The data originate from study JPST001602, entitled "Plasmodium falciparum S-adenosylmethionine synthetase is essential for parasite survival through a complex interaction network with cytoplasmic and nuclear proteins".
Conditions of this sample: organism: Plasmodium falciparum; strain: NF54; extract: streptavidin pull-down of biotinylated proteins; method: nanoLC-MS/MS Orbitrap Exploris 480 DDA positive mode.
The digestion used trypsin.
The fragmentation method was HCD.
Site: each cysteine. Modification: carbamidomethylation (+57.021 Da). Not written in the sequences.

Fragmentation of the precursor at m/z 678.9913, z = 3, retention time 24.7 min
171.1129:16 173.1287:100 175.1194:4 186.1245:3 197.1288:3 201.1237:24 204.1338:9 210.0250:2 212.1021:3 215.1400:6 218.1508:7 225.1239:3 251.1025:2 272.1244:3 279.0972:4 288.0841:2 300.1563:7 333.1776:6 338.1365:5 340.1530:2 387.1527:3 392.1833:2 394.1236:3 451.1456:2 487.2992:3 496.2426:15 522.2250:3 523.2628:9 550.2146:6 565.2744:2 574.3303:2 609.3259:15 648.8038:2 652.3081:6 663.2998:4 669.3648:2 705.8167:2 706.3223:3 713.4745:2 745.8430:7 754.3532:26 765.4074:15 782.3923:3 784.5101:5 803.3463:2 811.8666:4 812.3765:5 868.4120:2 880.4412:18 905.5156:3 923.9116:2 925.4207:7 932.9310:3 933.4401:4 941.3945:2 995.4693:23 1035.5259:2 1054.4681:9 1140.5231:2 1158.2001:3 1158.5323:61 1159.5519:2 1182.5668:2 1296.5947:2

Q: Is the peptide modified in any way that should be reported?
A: No, nothing to report.

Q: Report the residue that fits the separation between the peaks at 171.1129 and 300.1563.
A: Subtraction gives 129.0434, which matches the residue mass of glutamate (E) (129.0426).

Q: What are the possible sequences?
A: GLELDPNNKECLEGYQR [99%]

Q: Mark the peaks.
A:
ion	m/z
y1	175.1194
y4	523.2628
y5	652.3081
y7	925.4207
y8	1054.4681
y9	1182.5668
y10	1296.5947
y10++	648.8038
y12++	754.3532
y13++	811.8666
y14++	868.4120
y15++	932.9310
b2	171.1129
b3	300.1563
y12-NH3++	745.8430
y13-NH3++	803.3463
y15++ 13C	933.4401